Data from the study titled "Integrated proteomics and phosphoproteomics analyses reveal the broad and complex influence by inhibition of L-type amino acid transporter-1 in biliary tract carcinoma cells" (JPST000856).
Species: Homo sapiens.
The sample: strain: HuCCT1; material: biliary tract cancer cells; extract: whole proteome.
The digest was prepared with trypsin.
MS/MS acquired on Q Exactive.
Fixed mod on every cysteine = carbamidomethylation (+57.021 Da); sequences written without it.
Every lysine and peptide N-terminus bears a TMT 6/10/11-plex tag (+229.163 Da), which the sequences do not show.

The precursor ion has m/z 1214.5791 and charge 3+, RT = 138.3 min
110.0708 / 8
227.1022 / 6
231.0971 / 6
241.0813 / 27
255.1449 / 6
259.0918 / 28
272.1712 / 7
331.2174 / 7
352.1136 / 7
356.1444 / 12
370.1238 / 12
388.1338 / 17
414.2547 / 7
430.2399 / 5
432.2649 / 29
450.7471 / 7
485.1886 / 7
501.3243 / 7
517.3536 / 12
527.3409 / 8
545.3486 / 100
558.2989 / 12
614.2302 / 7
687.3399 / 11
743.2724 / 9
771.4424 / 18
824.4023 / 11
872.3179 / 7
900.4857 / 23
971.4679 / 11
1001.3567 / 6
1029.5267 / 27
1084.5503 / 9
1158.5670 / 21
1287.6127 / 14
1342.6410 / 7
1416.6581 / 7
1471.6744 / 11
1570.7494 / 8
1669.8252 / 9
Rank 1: TTIPEEEEEEEEAAGVVVEEELFHQ(+0.98)QGTPR, 95%; or TTIPEEEEEEEEAAGVVVEEELFHQQ(+0.98)GTPR, 5%
The peaks do not settle the modification site.
PTMs: deamidation on Q25
Molecular formula: C153[13C]4H242N37[15N]O61
Monoisotopic mass: 3640.7107 Da
Precursor mass error: +1.3 ppm
Share of listed intensity explained: 94%
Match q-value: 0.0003
Source protein: Lamin-B1 (LMNB1, P20700)
Residues: 548-577
Assigned peaks, taking the likeliest candidate:
110.0708 / 8 Imm-H
227.1022 / 6 int. PE
231.0971 / 6 int. EE-CO
241.0813 / 27 int. EE-H2O
255.1449 / 6 y(2)-NH3
259.0918 / 28 int. EE
272.1712 / 7 y(2)
331.2174 / 7 b(1)
352.1136 / 7 unknown
356.1444 / 12 int. PEE
370.1238 / 12 int. EEE-H2O
388.1338 / 17 int. EEE
414.2547 / 7 b(2)-H2O
430.2399 / 5 y(4)
432.2649 / 29 b(2)
450.7471 / 7 unknown
485.1886 / 7 int. PEEE
501.3243 / 7 unknown
517.3536 / 12 a(3)
527.3409 / 8 b(3)-H2O
545.3486 / 100 b(3)
558.2989 / 12 y(5)
614.2302 / 7 int. PEEEE
687.3399 / 11 y(6)
743.2724 / 9 int. PEEEEE
771.4424 / 18 b(5)
824.4023 / 11 y(7)
872.3179 / 7 unknown
900.4857 / 23 b(6)
971.4679 / 11 y(8)
1001.3567 / 6 unknown
1029.5267 / 27 b(7)
1084.5503 / 9 y(9)
1158.5670 / 21 b(8)
1287.6127 / 14 b(9)
1342.6410 / 7 y(11)
1416.6581 / 7 b(10)
1471.6744 / 11 y(12)
1570.7494 / 8 y(13)
1669.8252 / 9 y(14)